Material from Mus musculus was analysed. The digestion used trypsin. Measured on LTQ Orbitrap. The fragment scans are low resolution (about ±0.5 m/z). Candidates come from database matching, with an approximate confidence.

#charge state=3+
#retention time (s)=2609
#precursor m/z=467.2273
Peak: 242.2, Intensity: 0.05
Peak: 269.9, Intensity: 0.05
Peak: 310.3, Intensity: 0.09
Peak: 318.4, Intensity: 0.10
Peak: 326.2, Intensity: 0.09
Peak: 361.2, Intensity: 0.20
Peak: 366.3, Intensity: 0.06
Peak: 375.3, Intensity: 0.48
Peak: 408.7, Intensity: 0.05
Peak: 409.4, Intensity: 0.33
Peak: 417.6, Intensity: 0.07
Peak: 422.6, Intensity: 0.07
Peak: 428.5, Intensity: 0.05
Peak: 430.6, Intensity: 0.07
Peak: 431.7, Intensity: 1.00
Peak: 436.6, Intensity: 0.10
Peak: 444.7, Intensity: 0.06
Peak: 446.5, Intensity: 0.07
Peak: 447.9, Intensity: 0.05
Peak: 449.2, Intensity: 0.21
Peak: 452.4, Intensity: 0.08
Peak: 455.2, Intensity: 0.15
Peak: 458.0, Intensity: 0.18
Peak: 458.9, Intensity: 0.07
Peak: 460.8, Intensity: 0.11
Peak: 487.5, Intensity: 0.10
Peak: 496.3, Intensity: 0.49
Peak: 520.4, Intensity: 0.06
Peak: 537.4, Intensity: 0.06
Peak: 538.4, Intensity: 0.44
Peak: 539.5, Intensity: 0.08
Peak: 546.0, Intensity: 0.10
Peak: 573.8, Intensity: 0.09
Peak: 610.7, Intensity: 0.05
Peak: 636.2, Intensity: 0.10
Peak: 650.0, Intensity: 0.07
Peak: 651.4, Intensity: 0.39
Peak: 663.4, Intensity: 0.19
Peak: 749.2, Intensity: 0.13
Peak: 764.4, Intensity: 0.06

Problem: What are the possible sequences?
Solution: {"DHHDMLLEVER[+6.0201]": 0.99}

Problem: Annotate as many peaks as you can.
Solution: 269.9 y4^2+; 310.3 y2; 326.2 y5^2+; 375.3 b6^2+; 409.4 y3; 431.7 b7^2+; 487.5 b8-H2O^2+; 496.3 b8^2+; 520.4 y4-H2O; 538.4 y4; 539.5 y4 isotope; 546.0 b9^2+; 636.2 b5; 651.4 y5; 749.2 b6; 764.4 y6

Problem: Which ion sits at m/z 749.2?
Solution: The ion observed at m/z 749.2 is b6. It represents the first 6 residues (DHHDML), charge 1+.

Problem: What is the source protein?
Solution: Unconventional myosin-VIIa (Myo7a, P97479), residues 730 to 740.

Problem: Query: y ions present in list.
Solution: y2, y3, y4, y5 and y6.